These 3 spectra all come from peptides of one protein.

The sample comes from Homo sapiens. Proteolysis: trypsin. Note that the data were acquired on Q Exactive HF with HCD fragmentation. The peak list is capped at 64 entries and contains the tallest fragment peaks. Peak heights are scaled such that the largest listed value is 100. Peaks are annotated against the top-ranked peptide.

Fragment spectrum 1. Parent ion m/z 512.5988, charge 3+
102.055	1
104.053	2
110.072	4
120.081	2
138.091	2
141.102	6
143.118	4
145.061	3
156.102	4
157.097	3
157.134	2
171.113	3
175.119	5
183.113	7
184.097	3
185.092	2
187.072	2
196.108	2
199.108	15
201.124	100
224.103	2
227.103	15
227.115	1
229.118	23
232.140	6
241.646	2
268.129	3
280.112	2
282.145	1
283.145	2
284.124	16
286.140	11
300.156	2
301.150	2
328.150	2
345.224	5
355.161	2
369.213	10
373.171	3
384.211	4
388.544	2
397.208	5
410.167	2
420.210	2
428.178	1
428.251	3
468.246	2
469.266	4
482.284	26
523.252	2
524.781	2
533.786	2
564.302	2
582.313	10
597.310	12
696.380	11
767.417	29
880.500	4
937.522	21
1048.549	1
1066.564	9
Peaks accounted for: 201.12 -> a2, 767.42 -> y7, 482.28 -> y4, 229.12 -> b2, 937.52 -> y9, 284.12 -> internal PEG, 199.11 -> internal PE-28, 227.10 -> internal PE, 597.31 -> y5, 286.14 -> b3, 696.38 -> y6, 582.31 -> y11^2, 1066.56 -> y10, 232.14 -> y2, 345.22 -> y3, 175.12 -> y1, 397.21 -> internal PEGI, 110.07 -> immonium H, 880.50 -> y8, 384.21 -> y7^2, 143.12 -> internal LG-28, 469.27 -> y9^2, 171.11 -> internal LG, 145.06 -> internal GS, 268.13 -> b3-18, 373.17 -> b4, 157.10 -> internal SP-28, 241.65 -> y4^2, 300.16 -> internal EGI, 468.25 -> internal PEGIA, 533.79 -> y10^2, 355.16 -> b4-18, 185.09 -> internal SP, 524.78 -> y10-18^2, 187.07 -> internal EG, 1048.55 -> y10-18, 282.15 -> internal EGI-18, 102.06 -> immonium E
ID: DLGSPEGIAVDHLGR
P(correct): 0.99

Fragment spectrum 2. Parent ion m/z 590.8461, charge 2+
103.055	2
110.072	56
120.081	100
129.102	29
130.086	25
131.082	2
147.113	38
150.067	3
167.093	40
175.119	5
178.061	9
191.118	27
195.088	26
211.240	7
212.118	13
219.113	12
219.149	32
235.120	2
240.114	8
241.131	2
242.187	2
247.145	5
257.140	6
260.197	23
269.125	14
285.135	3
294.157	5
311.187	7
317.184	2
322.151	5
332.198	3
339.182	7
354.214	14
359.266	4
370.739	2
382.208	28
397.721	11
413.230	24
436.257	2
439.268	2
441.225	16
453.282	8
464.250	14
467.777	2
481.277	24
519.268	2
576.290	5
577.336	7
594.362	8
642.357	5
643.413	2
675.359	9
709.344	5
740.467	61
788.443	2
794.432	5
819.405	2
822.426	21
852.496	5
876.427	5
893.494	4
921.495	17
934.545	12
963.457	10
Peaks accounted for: 120.08 -> immonium F, 740.47 -> y7, 110.07 -> immonium H, 167.09 -> internal GH-28, 147.11 -> y1, 219.15 -> a2, 129.10 -> y1-18, 382.21 -> internal PGNL, 195.09 -> internal GH, 130.09 -> y1-17, 481.28 -> internal PGNLV, 413.23 -> a4, 260.20 -> y2, 822.43 -> b8, 921.50 -> b9, 441.23 -> b4, 269.13 -> internal PGN, 934.55 -> y9, 594.36 -> internal PGNLVI, 709.34 -> b7, 294.16 -> internal VGH, 247.15 -> b2, 794.43 -> a8, 359.27 -> y3, 242.19 -> y2-18, 439.27 -> y8^2, 467.78 -> y9^2, 643.41 -> y6, 235.12 -> internal HP, 370.74 -> y7^2
ID: FVGHPGNLVIK
P(correct): 0.99

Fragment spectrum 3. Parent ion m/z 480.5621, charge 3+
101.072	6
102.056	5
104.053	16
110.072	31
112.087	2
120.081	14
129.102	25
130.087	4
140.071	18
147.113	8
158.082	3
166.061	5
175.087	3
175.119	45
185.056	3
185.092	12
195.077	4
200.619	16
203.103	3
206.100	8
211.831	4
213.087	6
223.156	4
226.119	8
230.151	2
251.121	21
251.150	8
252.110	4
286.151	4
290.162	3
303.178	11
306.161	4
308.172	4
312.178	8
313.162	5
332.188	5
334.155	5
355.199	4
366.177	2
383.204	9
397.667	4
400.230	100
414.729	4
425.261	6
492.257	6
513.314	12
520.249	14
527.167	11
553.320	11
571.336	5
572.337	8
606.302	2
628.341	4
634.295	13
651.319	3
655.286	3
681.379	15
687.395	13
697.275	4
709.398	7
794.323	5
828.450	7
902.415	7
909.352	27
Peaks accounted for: 400.23 -> y3, 175.12 -> y1, 110.07 -> immonium H, 909.35 -> b8-18, 200.62 -> y3^2, 634.30 -> b6-18, 513.31 -> y4, 303.18 -> y2, 527.17 -> internal HNC[+57.0215]D, 383.20 -> y3-17, 226.12 -> internal PQ, 251.15 -> internal LH, 902.42 -> y7, 101.07 -> immonium Q, 213.09 -> b2-18, 794.32 -> b7-18, 102.06 -> a1, 252.11 -> internal HN, 397.67 -> b7-18^2, 308.17 -> internal GLH, 286.15 -> y2-17, 306.16 -> y5-17^2, 223.16 -> internal LH-28, 628.34 -> y5, 203.10 -> a2, 112.09 -> immonium R-17
ID: ETGLHNC[+57.0215]DIPQR
P(correct): 0.99

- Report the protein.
  Nidogen-1 (NID1, P14543).

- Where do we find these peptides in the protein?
  FVGHPGNLVIK (524-534), ETGLHNCDIPQR (763-774), DLGSPEGIAVDHLGR (1019-1033).

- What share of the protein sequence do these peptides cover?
  38 of 1247 residues, which is 3%.